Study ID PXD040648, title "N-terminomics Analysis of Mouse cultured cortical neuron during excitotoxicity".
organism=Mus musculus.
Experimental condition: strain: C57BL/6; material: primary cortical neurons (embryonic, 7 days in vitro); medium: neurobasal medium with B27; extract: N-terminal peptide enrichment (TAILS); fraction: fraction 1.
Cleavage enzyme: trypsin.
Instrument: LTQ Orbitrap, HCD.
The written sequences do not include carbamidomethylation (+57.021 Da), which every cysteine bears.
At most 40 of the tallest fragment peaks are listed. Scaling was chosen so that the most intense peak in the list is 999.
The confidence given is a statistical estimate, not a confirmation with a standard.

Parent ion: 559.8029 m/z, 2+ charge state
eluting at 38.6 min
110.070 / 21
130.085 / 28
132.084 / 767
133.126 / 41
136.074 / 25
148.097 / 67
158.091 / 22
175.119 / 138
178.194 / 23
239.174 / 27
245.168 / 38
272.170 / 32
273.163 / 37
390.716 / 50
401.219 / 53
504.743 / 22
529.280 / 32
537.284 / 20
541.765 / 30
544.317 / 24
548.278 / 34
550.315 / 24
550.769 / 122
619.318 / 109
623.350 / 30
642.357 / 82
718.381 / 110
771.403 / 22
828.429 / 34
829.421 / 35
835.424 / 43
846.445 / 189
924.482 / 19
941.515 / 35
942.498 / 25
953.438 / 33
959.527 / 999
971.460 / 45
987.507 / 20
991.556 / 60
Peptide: [+28.0313]-MLQVASQASR
Conf.: fairly confident, 90%
PTMs: dimethylation on the N-terminus
Chemical formula: C46H83N15O15S
Theoretical neutral mass: 1117.5914 Da
Explained intensity: 74%
Bond coverage: 6 of 9
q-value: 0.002
Observed mass: 1117.591 Da
Ions assigned: 132.08: a1 | 158.09: y1-NH3 | 175.12: y1 | 245.17: a2 | 273.16: b2 | 401.22: b3 | 548.28: y5 | 619.32: y6 | 718.38: y7 | 828.43: y8-H2O | 829.42: y8-NH3 | 846.45: y8 | 941.52: y9-H2O | 942.50: y9-NH3 | 959.53: y9